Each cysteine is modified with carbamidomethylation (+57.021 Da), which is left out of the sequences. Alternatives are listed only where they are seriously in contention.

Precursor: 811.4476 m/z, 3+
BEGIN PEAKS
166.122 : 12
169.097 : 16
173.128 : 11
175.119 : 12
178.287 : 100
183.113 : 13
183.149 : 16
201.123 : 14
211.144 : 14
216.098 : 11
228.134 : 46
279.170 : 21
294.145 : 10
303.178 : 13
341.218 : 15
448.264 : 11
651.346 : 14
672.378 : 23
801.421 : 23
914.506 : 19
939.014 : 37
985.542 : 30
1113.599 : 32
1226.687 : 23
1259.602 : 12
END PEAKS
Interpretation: LNISQPPLSQQIQALEQQIGAR (very high, 99%)
PTMs: none
Calculated monoisotopic mass: 2431.3183 Da
Precursor mass error: +1.1 ppm
Explained intensity: 67%
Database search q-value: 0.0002
Species: Escherichia coli
Observed mass: 2431.321 Da
Residues the ladder does not order: L1-N2, S4-Q5, P6-Q11, Q17-I19, G20-A21
Peak labels: y1 = 175.119 | y3 = 303.178 | y6 = 672.378 | y7 = 801.421 | y8 = 914.506 | y9 = 985.542 | y10 = 1113.599 | y11 = 1226.687 | y17++ = 939.014 | b2 = 228.134 | b3 = 341.218 | internal IS-CO = 173.128 | internal IS-H2O = 183.113 | internal PL-CO = 183.149 | internal IS = 201.123 | internal PL = 211.144 | internal SQ = 216.098 | internal PPLSQQ = 651.346

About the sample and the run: Derived from Escherichia coli. Recorded for this sample: run type: fraction series; strain: K12; material: affinity pull-down eluate from cell lysate; genotype: SPA-tagged nusG; treatment: anti-FLAG pull-down, bait NusG; extract: sulfo-SDA crosslinked tryptic peptides, peptide size exclusion fraction; fraction: SEC fraction 08. The digest was prepared with trypsin. Tandem mass spectra were obtained on Orbitrap Fusion Lumos.